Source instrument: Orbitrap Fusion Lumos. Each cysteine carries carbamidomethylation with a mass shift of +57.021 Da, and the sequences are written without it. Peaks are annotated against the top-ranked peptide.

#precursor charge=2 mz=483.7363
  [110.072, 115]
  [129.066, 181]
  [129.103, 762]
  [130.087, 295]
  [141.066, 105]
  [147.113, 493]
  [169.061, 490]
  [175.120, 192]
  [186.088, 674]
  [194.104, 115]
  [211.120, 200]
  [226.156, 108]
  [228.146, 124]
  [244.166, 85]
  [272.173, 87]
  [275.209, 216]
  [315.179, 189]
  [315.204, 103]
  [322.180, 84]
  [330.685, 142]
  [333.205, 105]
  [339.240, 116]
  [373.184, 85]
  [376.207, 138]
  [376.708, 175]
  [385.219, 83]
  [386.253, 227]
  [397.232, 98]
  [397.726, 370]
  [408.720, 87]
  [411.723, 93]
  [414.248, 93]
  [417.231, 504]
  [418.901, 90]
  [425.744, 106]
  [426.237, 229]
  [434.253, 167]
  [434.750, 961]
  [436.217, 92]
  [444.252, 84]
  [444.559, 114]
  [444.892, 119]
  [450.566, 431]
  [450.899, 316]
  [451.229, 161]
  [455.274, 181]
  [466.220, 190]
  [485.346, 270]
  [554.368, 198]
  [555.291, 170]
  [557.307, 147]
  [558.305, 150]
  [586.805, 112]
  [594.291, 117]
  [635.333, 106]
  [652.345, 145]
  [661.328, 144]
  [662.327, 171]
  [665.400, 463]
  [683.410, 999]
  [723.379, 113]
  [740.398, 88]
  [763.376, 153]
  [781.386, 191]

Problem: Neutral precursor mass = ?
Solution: Neutral mass = 2 × (m/z − 1.00728) = 965.458 Da.

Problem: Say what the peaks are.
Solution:
129.103  y1-H2O
130.087  y1-NH3
147.113  y1
169.061  b2-NH3
186.088  b2
275.209  y2
339.240  int PLK
434.750  p-H3PO4++
485.346  y4
554.368  y5-H3PO4
594.291  b6-H3PO4
652.345  y5
683.410  y6-H3PO4
763.376  y6-H2O
781.386  y6

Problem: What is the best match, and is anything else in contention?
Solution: GQES[Phospho]PLKK
Confidence in the match: 99%
Next best: none found